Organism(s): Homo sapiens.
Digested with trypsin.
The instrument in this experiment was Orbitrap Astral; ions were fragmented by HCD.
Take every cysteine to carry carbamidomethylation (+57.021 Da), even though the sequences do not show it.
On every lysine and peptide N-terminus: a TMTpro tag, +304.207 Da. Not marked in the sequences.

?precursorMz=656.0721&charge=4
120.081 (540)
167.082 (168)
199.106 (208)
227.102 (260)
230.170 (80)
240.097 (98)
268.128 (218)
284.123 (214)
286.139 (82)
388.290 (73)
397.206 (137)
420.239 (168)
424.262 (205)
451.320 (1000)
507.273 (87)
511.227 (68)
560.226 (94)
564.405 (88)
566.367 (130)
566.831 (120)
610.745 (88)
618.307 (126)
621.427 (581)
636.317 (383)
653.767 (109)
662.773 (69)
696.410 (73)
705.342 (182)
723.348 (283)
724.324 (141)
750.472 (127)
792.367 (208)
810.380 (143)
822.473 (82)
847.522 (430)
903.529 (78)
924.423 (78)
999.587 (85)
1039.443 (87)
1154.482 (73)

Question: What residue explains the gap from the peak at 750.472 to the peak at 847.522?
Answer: Gap 97.050: proline (P), residue mass 97.053.

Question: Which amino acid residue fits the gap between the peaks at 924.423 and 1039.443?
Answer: The distance between the peaks is 115.020, which fits the residue mass of aspartate (D), 115.027.

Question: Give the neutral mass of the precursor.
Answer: Result 2620.259 Da; calc: (m/z − 1.00728) × 4.

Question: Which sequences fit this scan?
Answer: DSESSNDDTSFPSTPEGIK - 99%

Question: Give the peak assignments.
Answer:
imm. F 120.081
int. TP 199.106
int. PE 227.102
int. PST-H2O 268.128
int. PEG 284.123
int. PST 286.139
int. PEGI 397.206
b(1) 420.239
y(5)++ 424.262
y(1) 451.320
b(2) 507.273
y(2) 564.405
y(8)++ 566.831
b(3)-H2O 618.307
y(3) 621.427
b(3) 636.317
b(4)-H2O 705.342
b(4) 723.348
y(4) 750.472
b(5)-H2O 792.367
b(5) 810.380
y(5) 847.522
b(6) 924.423
b(7) 1039.443
b(8) 1154.482

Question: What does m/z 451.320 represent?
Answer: At m/z 451.320: y(1), corresponding to the last residue (K), charge 1+.

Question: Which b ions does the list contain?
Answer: b1, b2, b3, b4, b5, b6, b7 and b8.

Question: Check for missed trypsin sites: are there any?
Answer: Missed sites: 0.

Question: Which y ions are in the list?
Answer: y1, y2, y3, y4, y5 and y8.